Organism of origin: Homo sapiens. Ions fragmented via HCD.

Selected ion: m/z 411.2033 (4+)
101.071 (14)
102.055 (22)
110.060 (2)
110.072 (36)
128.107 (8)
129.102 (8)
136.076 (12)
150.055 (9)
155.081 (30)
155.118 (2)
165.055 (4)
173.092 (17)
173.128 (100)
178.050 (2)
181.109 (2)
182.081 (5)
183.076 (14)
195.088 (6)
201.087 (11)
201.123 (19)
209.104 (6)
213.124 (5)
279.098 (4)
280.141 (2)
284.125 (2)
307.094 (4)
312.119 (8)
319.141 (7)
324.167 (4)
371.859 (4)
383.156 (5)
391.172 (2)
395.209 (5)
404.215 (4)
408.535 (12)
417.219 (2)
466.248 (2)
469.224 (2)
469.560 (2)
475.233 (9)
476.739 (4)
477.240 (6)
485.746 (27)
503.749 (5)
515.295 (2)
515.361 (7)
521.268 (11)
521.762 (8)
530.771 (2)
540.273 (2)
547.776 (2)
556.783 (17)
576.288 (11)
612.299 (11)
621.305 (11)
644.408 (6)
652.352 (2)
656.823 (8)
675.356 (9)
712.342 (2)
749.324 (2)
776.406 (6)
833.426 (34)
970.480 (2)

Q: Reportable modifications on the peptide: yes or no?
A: Modifications to report: none.

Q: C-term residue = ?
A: Tyrosine, i.e. Y.

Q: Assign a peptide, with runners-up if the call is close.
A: TVEAEAAHGTVTRHY
Probability correct: 0.99
Other possibilities: none close

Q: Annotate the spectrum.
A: {"imm(E)": 102.055, "imm(H)": 110.072, "imm(Y)": 136.076, "int(EA-CO)": 173.092, "a2": 173.128, "int(AH-CO)": 181.109, "y1": 182.081, "int(EA-H2O)": 183.076, "int(HG)": 195.088, "int(EA)": 201.087, "b2": 201.123, "int(AH)": 209.104, "int(AAH)": 280.141, "y2": 319.141, "y8(3+)": 324.167, "y7(2+)": 417.219, "y8-H2O(2+)": 476.739, "y8(2+)": 485.746, "y9(2+)": 521.268, "y10-H2O(2+)": 547.776, "y10(2+)": 556.783, "y4": 576.288, "y11-H2O(2+)": 612.299, "y11(2+)": 621.305, "y12(2+)": 656.823, "y5": 675.356, "y13-H2O(2+)": 712.342, "y6": 776.406, "y7": 833.426, "y8": 970.480}

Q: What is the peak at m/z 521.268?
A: That's y9(2+) at m/z 521.268, in other words the last 9 residues (AHGTVTRHY), charge 2+.

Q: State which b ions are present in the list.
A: b2.

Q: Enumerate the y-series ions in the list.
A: y1, y2, y4, y5, y6, y7, y8, y9, y10, y11 and y12.